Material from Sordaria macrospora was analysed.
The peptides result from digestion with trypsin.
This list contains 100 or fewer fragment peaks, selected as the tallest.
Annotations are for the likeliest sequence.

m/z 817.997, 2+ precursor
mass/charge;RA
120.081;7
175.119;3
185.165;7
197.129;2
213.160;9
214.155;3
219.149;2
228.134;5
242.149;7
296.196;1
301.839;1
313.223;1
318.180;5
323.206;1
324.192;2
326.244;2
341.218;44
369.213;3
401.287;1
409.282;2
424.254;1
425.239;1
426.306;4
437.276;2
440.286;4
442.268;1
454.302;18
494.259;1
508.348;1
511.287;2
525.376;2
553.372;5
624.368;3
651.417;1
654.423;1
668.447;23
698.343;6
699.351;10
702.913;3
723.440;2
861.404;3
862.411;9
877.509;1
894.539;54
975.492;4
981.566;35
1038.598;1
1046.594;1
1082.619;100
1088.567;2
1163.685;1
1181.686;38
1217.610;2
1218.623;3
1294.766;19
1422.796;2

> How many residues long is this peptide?
15 residues long.

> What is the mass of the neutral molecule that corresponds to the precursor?
The neutral mass is 1633.979 Da, from (m/z − 1.00728) × 2.

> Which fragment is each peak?
y1 at 175.119; a2 at 185.165; b2 at 213.160; QL-CO internal at 214.155; VQ internal at 228.134; QL internal at 242.149; a3 at 313.223; b3-H2O at 323.206; b3-NH3 at 324.192; b3 at 341.218; y3 at 401.287; a4 at 426.306; b4-NH3 at 437.276; VQLV internal at 440.286; QLVT internal at 442.268; b4 at 454.302; PEPGL internal at 494.259; a5 at 525.376; b5 at 553.372; y6-NH3 at 651.417; b6 at 654.423; y6 at 668.447; y13-H2O^2 at 702.913; b7-H2O at 723.440; y8-NH3 at 877.509; y8 at 894.539; y9 at 981.566; b10-H2O at 1046.594; y10 at 1082.619; y11-H2O at 1163.685; y11 at 1181.686; y12 at 1294.766

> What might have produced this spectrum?
LVQLVTSPEPGLLIR (very strong, 99%)

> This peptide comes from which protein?
Dopey N-terminal domain-containing protein (SMACR_00389, A0A8S8ZNZ1), residues 281 to 295.

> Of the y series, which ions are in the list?
y1, y3, y6, y8, y9, y10, y11 and y12.